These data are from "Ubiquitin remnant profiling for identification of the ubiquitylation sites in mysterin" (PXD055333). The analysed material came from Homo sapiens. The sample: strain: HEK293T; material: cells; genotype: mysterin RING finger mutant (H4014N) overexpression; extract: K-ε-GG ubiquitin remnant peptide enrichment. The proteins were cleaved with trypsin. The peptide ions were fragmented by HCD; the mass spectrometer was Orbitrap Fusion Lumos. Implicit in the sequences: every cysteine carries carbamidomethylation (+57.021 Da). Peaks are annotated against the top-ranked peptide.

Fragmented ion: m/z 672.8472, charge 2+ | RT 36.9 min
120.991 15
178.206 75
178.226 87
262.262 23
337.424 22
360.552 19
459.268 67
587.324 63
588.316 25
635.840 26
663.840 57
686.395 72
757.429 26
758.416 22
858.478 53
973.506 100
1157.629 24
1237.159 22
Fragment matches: y4 (459.27) | y5 (587.32) | p-H2O^2 (663.84) | y6 (686.40) | y7 (757.43) | y8 (858.48) | y9 (973.51)
Possible identities:
* EK(gg)DTAVQGNIR [99%]
Mods: a diglycine remnant of ubiquitin on K2 | Chemical formula: C54H93N19O21 | Calculated monoisotopic mass: 1343.6793 Da | Mass error: +0.4 ppm | Share of listed intensity explained: 55% | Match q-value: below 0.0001 | Source protein: Peflin (PEF1, Q9UBV8) | Position in protein: 259-269 | Species: Homo sapiens | Order taken from the database: E1-K2, G8-R11